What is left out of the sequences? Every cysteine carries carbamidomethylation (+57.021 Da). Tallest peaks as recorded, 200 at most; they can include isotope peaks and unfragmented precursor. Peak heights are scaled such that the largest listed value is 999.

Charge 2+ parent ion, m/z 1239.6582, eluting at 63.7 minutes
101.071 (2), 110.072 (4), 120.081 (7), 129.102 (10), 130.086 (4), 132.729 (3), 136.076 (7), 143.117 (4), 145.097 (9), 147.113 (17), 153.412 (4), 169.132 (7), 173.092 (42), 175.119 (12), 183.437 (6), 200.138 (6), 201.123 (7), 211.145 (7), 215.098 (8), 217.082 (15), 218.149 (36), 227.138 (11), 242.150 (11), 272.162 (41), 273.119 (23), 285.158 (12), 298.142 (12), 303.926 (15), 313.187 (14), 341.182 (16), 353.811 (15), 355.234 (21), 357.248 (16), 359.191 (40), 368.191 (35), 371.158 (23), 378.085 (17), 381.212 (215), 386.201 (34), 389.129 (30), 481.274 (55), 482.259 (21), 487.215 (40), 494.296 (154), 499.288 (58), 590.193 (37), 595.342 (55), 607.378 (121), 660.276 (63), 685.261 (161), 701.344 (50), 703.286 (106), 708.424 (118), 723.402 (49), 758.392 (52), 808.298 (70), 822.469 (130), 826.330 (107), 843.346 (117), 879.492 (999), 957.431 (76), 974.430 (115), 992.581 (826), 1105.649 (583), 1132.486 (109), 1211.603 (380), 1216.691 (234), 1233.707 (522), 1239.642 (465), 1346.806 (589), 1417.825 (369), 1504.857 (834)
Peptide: TAVSEGDSNLSALQIIGNTLLYAK
ID confidence: secure, 99%
Modified residues: none; Formula: C108H180N28O38; Calculated mass: 2477.3013 Da; Precursor neutral mass: 2477.302 Da; Stretches of unproven order: T1-A2, E5-D7, S8-L10
Fragment matches: 879.492 (y8) | 1504.857 (y14) | 992.581 (y9) | 1346.806 (y12) | 1105.649 (y10) | 1233.707 (y11) | 1417.825 (y13) | 1216.691 (y11-17) | 381.212 (y3) | 494.296 (y4) | 822.469 (y7) | 607.378 (y5) | 708.424 (y6) | 843.346 (b9-18) | 974.430 (b10) | 1132.486 (b12) | 957.431 (b10-17) | 660.276 (b7) | 173.092 (b2) | 272.162 (b3) | 359.191 (b4) | 218.149 (y2) | 386.201 (internal-NLSA) | 389.129 (internal-SEGD) | 273.119 (internal-GNT) | 355.234 (internal-LQI) | 147.113 (y1) | 341.182 (b4-18) | 217.082 (internal-SE) | 313.187 (internal-ALQ) | 242.150 (internal-LQ) | 129.102 (y1-18) | 145.097 (a2) | 136.076 (Imm-Y) | 201.123 (y2-17) | 200.138 (y2-18) | 130.086 (y1-17) | 101.071 (Imm-Q)

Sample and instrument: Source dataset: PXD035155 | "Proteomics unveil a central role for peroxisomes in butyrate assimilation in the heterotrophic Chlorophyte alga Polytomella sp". Derived from Polytomella sp. SAG 198.80. Enzyme: trypsin. The mass spectrometer was Q Exactive HF.